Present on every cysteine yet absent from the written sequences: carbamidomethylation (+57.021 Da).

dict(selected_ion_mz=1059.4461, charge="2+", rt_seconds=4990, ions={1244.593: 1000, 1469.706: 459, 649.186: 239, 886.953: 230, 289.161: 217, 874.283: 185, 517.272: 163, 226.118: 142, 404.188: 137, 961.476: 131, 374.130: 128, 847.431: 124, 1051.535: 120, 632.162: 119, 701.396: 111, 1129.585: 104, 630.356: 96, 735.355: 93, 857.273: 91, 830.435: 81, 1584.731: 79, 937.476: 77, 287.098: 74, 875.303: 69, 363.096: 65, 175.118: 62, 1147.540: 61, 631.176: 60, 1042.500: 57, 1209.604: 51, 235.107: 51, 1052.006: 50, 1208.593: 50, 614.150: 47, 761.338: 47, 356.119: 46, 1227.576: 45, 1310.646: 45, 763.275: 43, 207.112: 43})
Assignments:
175.12: y1 +R
289.16: y2 +N
404.19: y3 +D
517.27: y4 +L
630.36: y5 +L
701.40: y6 +A
830.44: y7 +E
961.48: y8 +M
1147.54: y10 +GE
1244.59: y11 +P
1469.71: y13 +PQ
735.36: y13++
1584.73: y14 +D
287.10: b3 +DGN
374.13: b4 +S
649.19: b6 +CD
1227.58: y11-NH3
356.12: b4-H2O
631.18: b6-H2O
632.16: b6-NH3
857.27: b8-NH3
226.12: int PQ
363.10: int SCD
Proposed peptide: DGNSCDPQPGEMEALLDNR (99%)
Modified residues: only the fixed ones
Chemical formula: C83H132N26O35S2
Theoretical neutral mass: 2116.8790 Da
Precursor error: -0.6 ppm
Matched intensity: 73%
Cleavages seen: 14 of 18
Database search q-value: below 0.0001
Order taken from the database: D1-N3, P7-Q8, G10-E11

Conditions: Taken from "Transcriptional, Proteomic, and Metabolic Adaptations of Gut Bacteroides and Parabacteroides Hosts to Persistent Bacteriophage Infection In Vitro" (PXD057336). Digest: trypsin. The peptide ions were fragmented by HCD; the mass spectrometer was Orbitrap Exploris 480.